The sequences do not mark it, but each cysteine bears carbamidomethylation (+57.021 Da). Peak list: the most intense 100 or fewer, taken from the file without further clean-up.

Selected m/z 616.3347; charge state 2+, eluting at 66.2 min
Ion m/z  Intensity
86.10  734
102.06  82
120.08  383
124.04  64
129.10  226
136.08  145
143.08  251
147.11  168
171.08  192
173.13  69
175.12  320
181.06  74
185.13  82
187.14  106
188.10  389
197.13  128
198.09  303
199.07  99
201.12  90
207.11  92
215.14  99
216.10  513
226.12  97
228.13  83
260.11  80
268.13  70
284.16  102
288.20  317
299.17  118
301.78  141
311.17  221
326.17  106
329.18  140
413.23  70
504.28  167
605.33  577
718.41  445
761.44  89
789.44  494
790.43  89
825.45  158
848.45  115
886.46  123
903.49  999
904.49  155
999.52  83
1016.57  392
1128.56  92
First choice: NTLNALTSELR, 99%
Mods: none; Elemental formula: C51H90N16O19; Calculated mass: 1230.6568 Da; Intensity explained: 70%; Backbone bonds with an ion: 8 of 10; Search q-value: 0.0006; Protein match: Rootletin (Crocc, Q8CJ40); Location: 1109-1119; Organism: Mus musculus; Measured neutral mass: 1230.655 Da; Stretches of unproven order: N1-T2, S8-E9
Identified fragments: L/I immonium = 86.10, E immonium = 102.06, y1 = 175.12, AL internal = 185.13, TL-CO internal = 187.14, a2 = 188.10, TL-H2O internal = 197.13, b2-H2O = 198.09, b2-NH3 = 199.07, TL internal = 215.14, b2 = 216.10, LN internal = 228.13, y2 = 288.20, LNA internal = 299.17, b3-H2O = 311.17, b3 = 329.18, y4 = 504.28, y5 = 605.33, y6 = 718.41, y7 = 789.44, y8-NH3 = 886.46, y8 = 903.49, y8 iso1 = 904.49, y9 = 1016.57

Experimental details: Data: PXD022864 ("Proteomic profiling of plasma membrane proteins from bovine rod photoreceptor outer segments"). Organisms in this study: Bos taurus and Mus musculus. Sample conditions: material: retina serial section; section number: 6. Enzymatic digestion was performed using trypsin. Tandem mass spectra were obtained on Q Exactive HF by means of HCD fragmentation.